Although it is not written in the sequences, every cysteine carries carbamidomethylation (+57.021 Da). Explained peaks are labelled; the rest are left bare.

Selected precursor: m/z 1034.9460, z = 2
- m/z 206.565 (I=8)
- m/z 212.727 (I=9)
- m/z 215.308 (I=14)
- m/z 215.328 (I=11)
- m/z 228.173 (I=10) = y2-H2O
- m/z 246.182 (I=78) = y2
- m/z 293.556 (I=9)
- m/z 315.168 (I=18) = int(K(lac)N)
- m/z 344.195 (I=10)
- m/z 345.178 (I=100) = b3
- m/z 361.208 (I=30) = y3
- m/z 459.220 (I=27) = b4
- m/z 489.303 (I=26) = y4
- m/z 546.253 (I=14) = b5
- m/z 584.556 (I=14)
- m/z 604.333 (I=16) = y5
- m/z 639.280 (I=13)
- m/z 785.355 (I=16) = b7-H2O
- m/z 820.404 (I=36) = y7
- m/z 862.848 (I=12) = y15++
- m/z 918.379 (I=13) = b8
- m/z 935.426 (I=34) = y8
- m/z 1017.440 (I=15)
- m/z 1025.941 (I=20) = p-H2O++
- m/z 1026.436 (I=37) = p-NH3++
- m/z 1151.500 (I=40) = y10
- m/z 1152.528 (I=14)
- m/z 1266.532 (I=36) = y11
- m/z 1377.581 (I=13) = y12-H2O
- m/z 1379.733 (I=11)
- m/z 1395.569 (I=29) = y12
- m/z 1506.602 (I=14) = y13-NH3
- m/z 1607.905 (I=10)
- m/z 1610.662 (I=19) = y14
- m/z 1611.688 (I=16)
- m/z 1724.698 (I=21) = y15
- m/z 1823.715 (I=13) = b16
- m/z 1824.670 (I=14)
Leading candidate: SGK(lac)NSQEDSEDSEDKDVK [0.75]
Observed mass: 2067.877 Da

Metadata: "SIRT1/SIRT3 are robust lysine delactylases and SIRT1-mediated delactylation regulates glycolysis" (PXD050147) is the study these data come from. The sample is from Homo sapiens. The sample: strain: HepG2; material: cells; health: hepatoblastoma; genotype: SIRT1 knockout; extract: lysine lactylation peptide enrichment (pan anti-Kla). For digestion, trypsin was used. Fragmentation by HCD; spectra measured on Q Exactive HF.